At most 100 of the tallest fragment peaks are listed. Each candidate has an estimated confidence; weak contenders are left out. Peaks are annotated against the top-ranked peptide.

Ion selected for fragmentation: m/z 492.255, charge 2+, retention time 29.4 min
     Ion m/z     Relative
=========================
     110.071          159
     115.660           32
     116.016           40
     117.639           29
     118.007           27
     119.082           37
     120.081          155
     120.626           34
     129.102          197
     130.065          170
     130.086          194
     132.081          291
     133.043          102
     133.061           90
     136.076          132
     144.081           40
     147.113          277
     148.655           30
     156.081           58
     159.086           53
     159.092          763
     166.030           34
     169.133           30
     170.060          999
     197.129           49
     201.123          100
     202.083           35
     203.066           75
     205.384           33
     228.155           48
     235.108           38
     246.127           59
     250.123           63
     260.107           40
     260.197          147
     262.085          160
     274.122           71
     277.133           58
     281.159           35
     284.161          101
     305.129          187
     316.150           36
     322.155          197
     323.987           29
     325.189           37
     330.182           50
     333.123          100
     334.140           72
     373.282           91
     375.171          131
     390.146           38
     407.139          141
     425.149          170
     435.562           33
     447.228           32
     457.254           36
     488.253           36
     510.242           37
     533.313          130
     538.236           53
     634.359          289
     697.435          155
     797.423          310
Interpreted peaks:
ion	m/z
y1 +K	147.113
y2 +L	260.197
y3 +I	373.282
y4 +C[Carbamidomethyl]	533.313
y5 +T	634.359
y6 +Y	797.423
y1-H2O	129.102
y1-NH3	130.086
a2	322.155
int TC[Carbamidomethyl]I	375.171
int YTC[Carbamidomethyl]-H2O	407.139
int YTC[Carbamidomethyl]	425.149
int TC[Carbamidomethyl]IL	488.253
int YTC[Carbamidomethyl]I	538.236
Imm-C(cam)	133.043
Imm-Y	136.076
Imm-W	159.092
What it could be:
1. WYTC[Carbamidomethyl]ILK [very high]
Modified residues: carbamidomethylation on C4
Elemental formula: C47H70N10O11S
Calculated monoisotopic mass: 982.4946 Da
Matched intensity: 45%
Bonds covered: 6 of 6
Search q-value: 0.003
Order taken from the database: none

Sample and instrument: Enzyme: trypsin. The peptides were measured on Q Exactive.